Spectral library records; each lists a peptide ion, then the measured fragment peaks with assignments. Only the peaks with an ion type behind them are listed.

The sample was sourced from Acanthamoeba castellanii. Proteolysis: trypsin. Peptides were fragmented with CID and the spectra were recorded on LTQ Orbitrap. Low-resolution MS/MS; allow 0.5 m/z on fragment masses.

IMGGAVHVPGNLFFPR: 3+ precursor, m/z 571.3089
217.24 6 (a2),
383.34 4 (b8^2),
533.72 3 (y15^3),
566.41 3 (y4),
666.63 2 (b7),
706.32 4 (y13^2),
734.68 100 (y14^2),
765.50 3 (b8),
800.28 19 (y15^2),
947.65 5 (y8),
948.84 2 (y8 13C)
Match confidence: 99%